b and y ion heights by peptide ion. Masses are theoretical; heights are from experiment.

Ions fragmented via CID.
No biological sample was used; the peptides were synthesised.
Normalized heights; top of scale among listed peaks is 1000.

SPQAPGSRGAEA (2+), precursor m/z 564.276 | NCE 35
(943.459,50) y10; (909.454,40) b10; (815.401,230) y9; (781.395,20) b8; (744.363,1000) y8; (647.311,30) y7; (520.760,130) y11(2+); (519.752,260) b11(2+); (503.257,10) y5; (481.241,10) b5
(472.233,60) y10(2+); (455.230,20) b10(2+); (384.188,360) b4; (372.685,110) y8(2+); (313.151,50) b3; (185.092,10) b2

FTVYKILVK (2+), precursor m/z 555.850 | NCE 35
(964.587,520) b8; (963.624,60) y8; (865.518,230) b7; (862.576,920) y7; (763.508,1000) y6; (752.434,130) b6; (639.350,50) b5; (600.444,320) y5; (511.255,60) b4; (482.797,260) b8(2+)
(482.315,440) y8(2+); (472.349,210) y4; (433.263,40) b7(2+); (431.792,940) y7(2+); (382.257,40) y6(2+); (359.265,110) y3; (348.192,50) b3; (249.123,230) b2; (246.181,70) y2

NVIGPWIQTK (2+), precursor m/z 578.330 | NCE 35
(1009.547,30) b9; (942.541,830) y8; (908.499,50) b8; (829.457,1000) y7; (780.440,60) b7; (772.435,360) y6; (675.382,10) y5; (667.356,10) b6; (521.308,40) y9(2+); (489.303,30) y4
(481.277,10) b5; (471.774,360) y8(2+); (415.232,20) y7(2+); (386.721,30) y6(2+); (384.224,140) b4; (376.219,70) y3; (327.203,360) b3; (248.160,20) y2; (214.119,280) b2

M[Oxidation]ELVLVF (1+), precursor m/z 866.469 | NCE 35
(701.390,1000) b6; (602.322,350) b5; (489.238,180) b4; (477.307,10) y4; (390.169,120) b3; (277.085,20) b2

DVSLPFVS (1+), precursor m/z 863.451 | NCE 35
(758.408,830) b7; (659.340,70) b6; (649.356,90) y6; (562.324,60) y5; (449.239,1000) y4; (415.219,10) b4